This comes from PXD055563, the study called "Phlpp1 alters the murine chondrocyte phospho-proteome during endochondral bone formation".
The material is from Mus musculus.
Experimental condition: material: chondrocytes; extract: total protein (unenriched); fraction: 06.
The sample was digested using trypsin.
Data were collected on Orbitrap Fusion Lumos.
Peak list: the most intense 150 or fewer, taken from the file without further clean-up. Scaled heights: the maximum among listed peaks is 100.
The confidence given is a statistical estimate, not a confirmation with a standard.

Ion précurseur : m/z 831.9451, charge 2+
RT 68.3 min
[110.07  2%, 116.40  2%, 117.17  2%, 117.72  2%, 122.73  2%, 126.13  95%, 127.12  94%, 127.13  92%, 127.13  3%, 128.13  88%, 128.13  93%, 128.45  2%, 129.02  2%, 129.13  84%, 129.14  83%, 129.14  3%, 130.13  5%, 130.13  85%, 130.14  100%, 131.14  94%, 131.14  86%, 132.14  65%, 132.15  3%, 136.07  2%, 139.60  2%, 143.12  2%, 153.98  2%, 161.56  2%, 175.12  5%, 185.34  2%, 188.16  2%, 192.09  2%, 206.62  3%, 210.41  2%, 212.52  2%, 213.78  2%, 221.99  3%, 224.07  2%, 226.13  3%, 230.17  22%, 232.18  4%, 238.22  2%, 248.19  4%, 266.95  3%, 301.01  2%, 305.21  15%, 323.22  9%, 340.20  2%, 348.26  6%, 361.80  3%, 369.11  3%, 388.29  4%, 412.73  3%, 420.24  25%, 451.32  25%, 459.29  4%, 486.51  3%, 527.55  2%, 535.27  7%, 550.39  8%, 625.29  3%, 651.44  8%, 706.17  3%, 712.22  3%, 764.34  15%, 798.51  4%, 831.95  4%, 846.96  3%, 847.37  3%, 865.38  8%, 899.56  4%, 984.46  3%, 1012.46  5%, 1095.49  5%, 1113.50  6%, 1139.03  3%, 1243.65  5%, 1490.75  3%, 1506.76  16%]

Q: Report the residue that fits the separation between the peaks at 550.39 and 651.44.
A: Measured gap 101.05 versus residue mass 101.05: a match to threonine (T).

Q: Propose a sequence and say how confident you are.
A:
1. (tmtpro)-N(deam)DNDTFTVK(tmtpro) | 99%

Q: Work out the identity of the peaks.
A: 126.13 = tag reporter; 127.12 = tag reporter; 127.13 = tag reporter; 127.13 = tag reporter; 128.13 = tag reporter; 128.13 = tag reporter; 129.13 = tag reporter; 129.14 = tag reporter; 129.14 = tag reporter; 130.13 = tag reporter; 130.13 = tag reporter; 130.14 = tag reporter; 131.14 = tag reporter; 131.14 = tag reporter; 132.14 = tag reporter; 132.15 = tag reporter; 305.21 = cleaved tag; 420.24 = b1; 451.32 = y1; 535.27 = b2; 550.39 = y2; 651.44 = y3; 764.34 = b4; 798.51 = y4; 831.95 = p^2; 847.37 = b5-H2O; 865.38 = b5; 899.56 = y5; 984.46 = a6; 1012.46 = b6; 1095.49 = b7-H2O; 1113.50 = b7; 1243.65 = y8